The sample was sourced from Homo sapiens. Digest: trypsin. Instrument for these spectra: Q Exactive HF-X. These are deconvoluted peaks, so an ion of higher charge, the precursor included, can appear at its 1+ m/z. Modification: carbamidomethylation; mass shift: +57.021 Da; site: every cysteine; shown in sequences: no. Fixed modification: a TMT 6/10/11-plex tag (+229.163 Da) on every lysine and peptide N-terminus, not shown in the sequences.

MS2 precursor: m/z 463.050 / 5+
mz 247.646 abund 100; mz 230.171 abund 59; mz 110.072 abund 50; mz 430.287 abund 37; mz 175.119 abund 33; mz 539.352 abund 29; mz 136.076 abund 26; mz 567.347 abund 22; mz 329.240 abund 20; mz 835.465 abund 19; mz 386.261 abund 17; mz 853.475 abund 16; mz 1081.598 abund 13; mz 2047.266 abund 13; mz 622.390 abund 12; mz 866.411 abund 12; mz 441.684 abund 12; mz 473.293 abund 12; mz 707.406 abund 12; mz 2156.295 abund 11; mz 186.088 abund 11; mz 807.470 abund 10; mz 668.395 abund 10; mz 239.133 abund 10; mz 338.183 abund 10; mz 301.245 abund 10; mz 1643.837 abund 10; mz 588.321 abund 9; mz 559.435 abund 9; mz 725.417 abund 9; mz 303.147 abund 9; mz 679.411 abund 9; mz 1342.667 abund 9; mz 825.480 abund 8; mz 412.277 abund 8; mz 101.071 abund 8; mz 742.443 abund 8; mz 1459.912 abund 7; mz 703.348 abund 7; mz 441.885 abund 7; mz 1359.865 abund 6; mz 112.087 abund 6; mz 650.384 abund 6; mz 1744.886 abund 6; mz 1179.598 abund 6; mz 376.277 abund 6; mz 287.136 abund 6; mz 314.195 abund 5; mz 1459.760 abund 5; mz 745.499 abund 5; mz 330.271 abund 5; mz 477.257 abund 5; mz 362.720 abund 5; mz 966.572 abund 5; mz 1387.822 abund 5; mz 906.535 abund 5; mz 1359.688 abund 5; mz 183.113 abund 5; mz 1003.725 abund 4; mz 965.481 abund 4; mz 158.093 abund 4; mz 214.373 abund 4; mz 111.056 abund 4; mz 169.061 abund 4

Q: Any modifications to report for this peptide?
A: Modifications to report: none.

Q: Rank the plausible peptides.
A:
1) VTHTGQVYDDKDYRR (confident)

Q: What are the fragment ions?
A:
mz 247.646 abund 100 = y3++; mz 230.171 abund 59 = cleaved tag; mz 110.072 abund 50 = imm(H); mz 430.287 abund 37 = b2; mz 175.119 abund 33 = y1; mz 539.352 abund 29 = a3; mz 136.076 abund 26 = imm(Y); mz 567.347 abund 22 = b3; mz 329.240 abund 20 = b1; mz 835.465 abund 19 = b6-H2O; mz 386.261 abund 17 = unknown; mz 853.475 abund 16 = b6; mz 1081.598 abund 13 = y6; mz 2047.266 abund 13 = unknown; mz 622.390 abund 12 = unknown; mz 866.411 abund 12 = unknown; mz 441.684 abund 12 = unknown; mz 473.293 abund 12 = internal-DK; mz 707.406 abund 12 = b5-H2O; mz 2156.295 abund 11 = unknown; mz 186.088 abund 11 = internal-GQ; mz 807.470 abund 10 = unknown; mz 668.395 abund 10 = b4; mz 239.133 abund 10 = y3-NH3++; mz 338.183 abund 10 = unknown; mz 301.245 abund 10 = a1; mz 1643.837 abund 10 = y11; mz 588.321 abund 9 = internal-DDK; mz 559.435 abund 9 = unknown; mz 725.417 abund 9 = b5; mz 303.147 abund 9 = unknown; mz 679.411 abund 9 = unknown; mz 1342.667 abund 9 = y8-NH3; mz 825.480 abund 8 = a6; mz 412.277 abund 8 = b2-H2O; mz 101.071 abund 8 = imm(Q); mz 742.443 abund 8 = unknown; mz 1459.912 abund 7 = unknown; mz 703.348 abund 7 = internal-DDKD; mz 441.885 abund 7 = unknown; mz 1359.865 abund 6 = unknown; mz 112.087 abund 6 = imm(R-NH3); mz 650.384 abund 6 = b4-H2O; mz 1744.886 abund 6 = y12; mz 1179.598 abund 6 = y7-NH3; mz 376.277 abund 6 = unknown; mz 287.136 abund 6 = internal-TGQ; mz 314.195 abund 5 = y2-NH3; mz 1459.760 abund 5 = unknown; mz 745.499 abund 5 = unknown; mz 330.271 abund 5 = unknown; mz 477.257 abund 5 = y3-NH3; mz 362.720 abund 5 = unknown; mz 966.572 abund 5 = y5; mz 1387.822 abund 5 = unknown; mz 906.535 abund 5 = unknown; mz 1359.688 abund 5 = y8; mz 183.113 abund 5 = unknown; mz 1003.725 abund 4 = unknown; mz 965.481 abund 4 = unknown; mz 158.093 abund 4 = y1-NH3; mz 214.373 abund 4 = unknown; mz 111.056 abund 4 = unknown; mz 169.061 abund 4 = unknown

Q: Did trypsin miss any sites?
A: 2, located after K11 and R14.

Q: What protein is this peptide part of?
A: NADH dehydrogenase [ubiquinone] iron-sulfur protein 6, mitochondrial (NDUFS6, O75380), residues 39 to 53.

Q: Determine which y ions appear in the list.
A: y1, y3, y5, y6, y8, y11 and y12.